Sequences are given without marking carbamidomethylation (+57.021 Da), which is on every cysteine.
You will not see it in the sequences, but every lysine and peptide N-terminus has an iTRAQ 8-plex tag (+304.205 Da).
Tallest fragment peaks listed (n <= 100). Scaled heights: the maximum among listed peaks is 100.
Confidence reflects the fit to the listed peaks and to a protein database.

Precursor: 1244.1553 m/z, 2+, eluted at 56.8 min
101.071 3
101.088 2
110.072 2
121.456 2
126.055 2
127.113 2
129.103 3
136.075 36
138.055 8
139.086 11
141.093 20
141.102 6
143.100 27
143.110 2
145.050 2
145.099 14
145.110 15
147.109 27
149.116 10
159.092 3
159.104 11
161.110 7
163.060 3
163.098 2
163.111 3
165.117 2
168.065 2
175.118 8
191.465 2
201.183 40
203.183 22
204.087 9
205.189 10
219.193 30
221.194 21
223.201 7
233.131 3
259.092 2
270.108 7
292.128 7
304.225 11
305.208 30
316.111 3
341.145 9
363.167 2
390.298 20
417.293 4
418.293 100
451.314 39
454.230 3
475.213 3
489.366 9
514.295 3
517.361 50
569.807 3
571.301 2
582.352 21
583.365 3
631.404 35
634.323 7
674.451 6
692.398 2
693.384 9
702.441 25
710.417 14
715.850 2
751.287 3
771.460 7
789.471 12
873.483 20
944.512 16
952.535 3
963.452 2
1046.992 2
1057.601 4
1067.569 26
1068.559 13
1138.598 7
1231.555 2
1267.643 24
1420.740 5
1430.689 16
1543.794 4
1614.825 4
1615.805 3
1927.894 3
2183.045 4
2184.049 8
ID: LVNASYDAEYLAYQMK
P(correct): 99%
Could also be: none
Modified residues: only the fixed ones
Chemical formula: C99[13C]14H175N25[15N]2O33S
Precursor mass error: -0.7 ppm
Share of listed intensity explained: 56%
Bond coverage: 15 of 15
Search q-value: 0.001
Residues the ladder does not order: none
What each peak is:
b_1 418.293
b_2 517.361
y_1 451.314
imm(Y) 136.075
b_3 631.404
cleaved tag 305.208
b_7 1067.569
b_4 702.441
b_9 1267.643
y_2 582.352
a_1 390.298
y_4 873.483
y_5 944.512
b_10 1430.689
y_3 710.417
b_5 789.471
y_3-NH3 693.384
a_2 489.366
b_8 1138.598
b_5-H2O 771.460
internal YQ 292.128
a_4 674.451
y_9 1420.740
b_11 1543.794
y_6 1057.601
b_12 1614.825
b_6 952.535
imm(Q) 101.071
internal DAE 316.111
internal AYQ 363.167
y_3-H2O 692.398

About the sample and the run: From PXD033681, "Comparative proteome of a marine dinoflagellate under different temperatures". Species of origin: Prorocentrum donghaiense. The sample: material: cells; medium: K medium in filtered seawater (30 psu); itraq mix: 19, 22, 25 and 28 °C, two biological replicates each. The digestion used trypsin. Precursors were fragmented using HCD; instrument: Q Exactive.